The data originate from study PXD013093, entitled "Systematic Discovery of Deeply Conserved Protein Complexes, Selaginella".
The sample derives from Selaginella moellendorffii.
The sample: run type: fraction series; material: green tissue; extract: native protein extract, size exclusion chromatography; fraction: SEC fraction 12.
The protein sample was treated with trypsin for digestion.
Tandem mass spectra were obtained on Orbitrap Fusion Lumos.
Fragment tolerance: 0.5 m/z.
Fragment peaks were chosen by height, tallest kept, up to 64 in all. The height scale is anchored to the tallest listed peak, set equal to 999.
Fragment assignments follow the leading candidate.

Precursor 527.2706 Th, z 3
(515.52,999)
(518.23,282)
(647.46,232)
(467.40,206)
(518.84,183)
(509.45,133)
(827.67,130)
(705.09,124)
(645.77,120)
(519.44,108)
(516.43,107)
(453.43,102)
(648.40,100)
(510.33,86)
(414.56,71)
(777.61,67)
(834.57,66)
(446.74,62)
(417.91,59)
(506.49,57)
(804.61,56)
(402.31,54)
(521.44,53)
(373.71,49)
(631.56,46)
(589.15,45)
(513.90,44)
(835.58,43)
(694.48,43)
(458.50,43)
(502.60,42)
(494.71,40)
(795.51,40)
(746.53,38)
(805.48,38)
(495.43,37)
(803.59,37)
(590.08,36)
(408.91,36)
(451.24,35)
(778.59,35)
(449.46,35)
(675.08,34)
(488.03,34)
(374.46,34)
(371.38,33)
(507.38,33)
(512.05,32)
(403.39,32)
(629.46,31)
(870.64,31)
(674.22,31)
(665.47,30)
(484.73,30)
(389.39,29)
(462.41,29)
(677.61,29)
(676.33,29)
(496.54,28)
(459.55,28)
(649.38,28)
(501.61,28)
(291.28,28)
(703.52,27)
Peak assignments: y3 at 291.28; y5 at 518.23; y6 at 647.46; y7 at 746.53; y8 at 803.59; b6 at 777.61; b7 at 834.57; b8^2 at 467.40; b11^2 at 645.77; y6 iso1 at 648.40; b6 iso1 at 778.59; b7 iso1 at 835.58
Call: KW(+31.99)IESTGVENIGSK [85%]
Mods: dioxidation on W2
Elemental formula: C68H110N18O25
Monoisotopic mass: 1578.7890 Da
Precursor error: +0.6 ppm
Matched intensity: 26%
Bonds covered: 5 of 13
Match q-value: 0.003
Precursor neutral mass: 1578.790 Da
Order not fixed by the main ion series: K1-T6, N10-I11, G12-K14